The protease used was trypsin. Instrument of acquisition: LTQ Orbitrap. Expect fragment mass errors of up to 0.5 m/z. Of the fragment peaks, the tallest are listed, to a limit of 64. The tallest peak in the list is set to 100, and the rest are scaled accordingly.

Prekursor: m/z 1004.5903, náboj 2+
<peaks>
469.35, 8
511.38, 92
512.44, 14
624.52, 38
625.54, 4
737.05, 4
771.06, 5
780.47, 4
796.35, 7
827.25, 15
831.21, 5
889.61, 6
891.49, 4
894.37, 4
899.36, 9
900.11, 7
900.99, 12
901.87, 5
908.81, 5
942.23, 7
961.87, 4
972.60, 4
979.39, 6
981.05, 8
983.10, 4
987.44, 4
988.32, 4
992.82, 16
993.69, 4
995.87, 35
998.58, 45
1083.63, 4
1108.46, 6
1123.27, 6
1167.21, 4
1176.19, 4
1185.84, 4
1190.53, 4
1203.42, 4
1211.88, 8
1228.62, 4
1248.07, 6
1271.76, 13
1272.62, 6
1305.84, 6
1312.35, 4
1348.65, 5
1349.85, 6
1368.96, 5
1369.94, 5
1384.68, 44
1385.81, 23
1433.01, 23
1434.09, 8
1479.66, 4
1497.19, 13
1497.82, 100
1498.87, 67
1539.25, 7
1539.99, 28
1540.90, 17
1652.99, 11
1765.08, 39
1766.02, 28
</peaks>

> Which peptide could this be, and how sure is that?
LIELPLTQAEYLLPGLPK (99%)

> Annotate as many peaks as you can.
[(511.38, "y5"), (624.52, "y6"), (1228.62, "y11"), (1539.99, "y14"), (1652.99, "y15"), (827.25, "y15++"), (469.35, "b4"), (780.47, "b7"), (1271.76, "b11"), (1384.68, "b12"), (1497.82, "b13"), (1765.08, "b16"), (1083.63, "y10-NH3"), (995.87, "precursor-H2O++"), (512.44, "y5 isotope"), (625.54, "y6 isotope"), (1272.62, "b11 isotope"), (1385.81, "b12 isotope"), (1498.87, "b13 isotope"), (1540.90, "y14 isotope"), (1766.02, "b16 isotope")]

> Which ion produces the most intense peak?
Peak m/z 1497.82 -> b13: the first 13 residues (LIELPLTQAEYLL), charge 1+.

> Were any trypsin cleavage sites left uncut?
None were missed.

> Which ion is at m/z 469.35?
At m/z 469.35 the ion is b4, which denotes the first 4 residues (LIEL), charge 1+.

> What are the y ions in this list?
y5, y6, y11, y14 and y15.